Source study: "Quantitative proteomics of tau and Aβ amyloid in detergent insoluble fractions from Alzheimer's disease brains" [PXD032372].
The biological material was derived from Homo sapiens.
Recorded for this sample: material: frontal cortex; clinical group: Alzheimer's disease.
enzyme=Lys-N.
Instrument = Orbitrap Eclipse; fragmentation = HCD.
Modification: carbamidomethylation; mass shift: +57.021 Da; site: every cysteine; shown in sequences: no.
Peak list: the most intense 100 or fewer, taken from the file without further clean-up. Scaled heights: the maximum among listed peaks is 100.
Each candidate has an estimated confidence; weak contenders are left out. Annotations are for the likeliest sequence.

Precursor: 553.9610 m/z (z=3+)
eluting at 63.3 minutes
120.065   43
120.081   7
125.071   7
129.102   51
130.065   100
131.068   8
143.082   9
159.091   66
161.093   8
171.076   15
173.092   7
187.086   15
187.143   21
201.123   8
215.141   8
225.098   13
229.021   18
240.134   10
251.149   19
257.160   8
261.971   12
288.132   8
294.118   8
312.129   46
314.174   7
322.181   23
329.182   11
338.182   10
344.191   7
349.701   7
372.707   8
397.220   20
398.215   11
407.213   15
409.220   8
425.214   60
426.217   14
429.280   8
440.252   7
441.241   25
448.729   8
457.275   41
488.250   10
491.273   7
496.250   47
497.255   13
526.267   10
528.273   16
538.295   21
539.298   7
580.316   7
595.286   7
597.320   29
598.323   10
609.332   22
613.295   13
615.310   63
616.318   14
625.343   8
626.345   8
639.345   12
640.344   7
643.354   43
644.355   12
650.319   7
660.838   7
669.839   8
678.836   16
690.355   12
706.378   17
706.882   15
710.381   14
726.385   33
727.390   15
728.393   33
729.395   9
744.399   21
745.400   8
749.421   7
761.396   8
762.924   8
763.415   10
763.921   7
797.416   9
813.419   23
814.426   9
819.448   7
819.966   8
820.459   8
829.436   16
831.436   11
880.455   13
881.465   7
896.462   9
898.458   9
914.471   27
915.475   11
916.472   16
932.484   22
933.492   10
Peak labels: 120.065 = y1 +T; 441.241 = y4 +HLA; 528.273 = y5 +S; 615.310 = y6 +S; 728.393 = y7 +I; 829.436 = y8 +T; 916.472 = y9 +S; 257.160 = b2 +KQ; 344.191 = b3 +S; 457.275 = b4 +I; 643.354 = b5 +W; 322.181 = b5(2+); 744.399 = b6 +T; 372.707 = b6(2+); 831.436 = b7 +S; 932.484 = b8 +T; 678.836 = b12(2+); 173.092 = y2-18; 710.381 = y7-18; 898.458 = y9-18; 240.134 = b2-17; 120.081 = b2-18(2+); 440.252 = b4-17; 625.343 = b5-18; 726.385 = b6-18; 813.419 = b7-18; 407.213 = b7-18(2+); 914.471 = b8-18; 669.839 = b12-18(2+); 429.280 = a4; 201.123 = SI internal; 225.098 = SH internal; 251.149 = HL internal; 288.132 = WT internal; 294.118 = SSH-18 internal; 312.129 = SSH internal; 329.182 = QSI internal; 338.182 = SHL internal; 409.220 = SHLA internal; 425.214 = ISSH internal; 488.250 = SIWT internal; 159.091 = W immonium; 426.217 = ISSH internal+i; 616.318 = y6+i; 644.355 = b5+i; 727.390 = b6-18+i; 729.395 = y7+i; 745.400 = b6+i; 814.426 = b7-18+i; 915.475 = b8-18+i; 933.492 = b8+i
Assignment: KQSIWTSTISSHLAT
Confidence: 0.99
Also possible: -
Mods: none | Precursor error: -1.0 ppm | Source protein: Dihydropteridine reductase (QDPR, P09417) | Organism: Homo sapiens | Precursor neutral mass: 1658.861 Da | Order not fixed by the main ion series: K1-Q2, L13-A14